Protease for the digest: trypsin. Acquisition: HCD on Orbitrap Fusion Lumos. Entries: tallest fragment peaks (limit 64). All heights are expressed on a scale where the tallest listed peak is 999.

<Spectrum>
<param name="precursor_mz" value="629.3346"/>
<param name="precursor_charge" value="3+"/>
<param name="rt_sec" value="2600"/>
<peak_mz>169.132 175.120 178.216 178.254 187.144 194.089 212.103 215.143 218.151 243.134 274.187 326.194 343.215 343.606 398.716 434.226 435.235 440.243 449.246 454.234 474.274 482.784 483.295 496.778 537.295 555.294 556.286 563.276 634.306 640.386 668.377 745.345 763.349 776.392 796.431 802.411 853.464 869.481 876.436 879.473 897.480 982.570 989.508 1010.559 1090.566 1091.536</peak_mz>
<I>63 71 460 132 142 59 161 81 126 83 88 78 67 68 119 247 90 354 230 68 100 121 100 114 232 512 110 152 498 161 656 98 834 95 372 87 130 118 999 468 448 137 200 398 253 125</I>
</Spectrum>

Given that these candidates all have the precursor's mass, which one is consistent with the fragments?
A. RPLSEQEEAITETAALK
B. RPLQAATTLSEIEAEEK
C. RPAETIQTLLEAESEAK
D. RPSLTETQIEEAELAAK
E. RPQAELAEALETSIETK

(C)
How many b and y ions does each candidate match? 0 for A, 0 for B, 16 for C, 1 for D and 0 for E.

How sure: very strong, 99%
Fragment ions: 218.151: y2; 243.134: internal-LE; 398.716: b7++; 434.226: y4; 440.243: b8-H2O++; 449.246: b8++; 454.234: b4; 496.778: b9-H2O++; 555.294: b5; 563.276: y5; 634.306: y6; 668.377: b6; 745.345: y7-H2O; 763.349: y7; 796.431: b7; 869.481: a8; 876.436: y8; 879.473: b8-H2O; 897.480: b8; 982.570: a9; 989.508: y9; 1010.559: b9; 1090.566: y10